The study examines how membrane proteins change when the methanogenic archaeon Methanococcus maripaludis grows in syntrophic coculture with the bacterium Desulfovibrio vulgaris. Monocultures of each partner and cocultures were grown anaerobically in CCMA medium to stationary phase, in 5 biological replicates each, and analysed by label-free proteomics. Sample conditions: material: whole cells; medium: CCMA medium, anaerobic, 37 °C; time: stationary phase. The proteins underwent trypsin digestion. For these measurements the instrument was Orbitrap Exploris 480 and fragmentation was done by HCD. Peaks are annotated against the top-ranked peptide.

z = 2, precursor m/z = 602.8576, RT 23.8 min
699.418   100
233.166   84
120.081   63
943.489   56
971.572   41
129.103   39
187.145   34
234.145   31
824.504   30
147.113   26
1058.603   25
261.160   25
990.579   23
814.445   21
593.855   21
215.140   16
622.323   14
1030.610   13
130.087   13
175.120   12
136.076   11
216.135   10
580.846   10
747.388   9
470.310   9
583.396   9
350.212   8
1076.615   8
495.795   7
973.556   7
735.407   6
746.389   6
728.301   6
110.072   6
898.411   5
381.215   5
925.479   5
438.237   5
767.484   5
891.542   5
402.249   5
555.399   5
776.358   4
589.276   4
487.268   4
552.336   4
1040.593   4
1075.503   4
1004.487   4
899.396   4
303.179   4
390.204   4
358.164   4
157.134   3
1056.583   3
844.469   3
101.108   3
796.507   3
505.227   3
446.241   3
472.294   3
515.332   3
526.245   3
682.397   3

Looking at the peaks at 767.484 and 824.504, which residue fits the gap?
The spacing comes out at 57.020. That corresponds to glycine (G), residue mass 57.021.

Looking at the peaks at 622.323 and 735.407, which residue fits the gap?
The residue mass of leucine or isoleucine (L/I) is 113.084, which matches the gap of 113.084.

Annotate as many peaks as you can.
imm. K	101.108
imm. F	120.081
y1-H2O	129.103
y1-NH3	130.087
y1	147.113
a2	187.145
b2	215.140
y2-H2O	216.135
y2	234.145
y3	381.215
y4	438.237
b4	470.310
y9^2	495.795
y10^2	552.336
a5	555.399
b5	583.396
parent-H2O^2	593.855
y6	622.323
y7	735.407
b7	767.484
a8	796.507
b8	824.504
b9	971.572
y9-NH3	973.556
y9	990.579
a10	1030.610
b10-H2O	1040.593
b10	1058.603

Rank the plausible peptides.
#1 TIVRLPSGFSK, probability 0.99

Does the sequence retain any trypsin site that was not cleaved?
The missed-cleavage count is 1, with no cut after R4.

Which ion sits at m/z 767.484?
m/z 767.484 is identified as b7, representing the first 7 residues (TIVRLPS), charge 1+.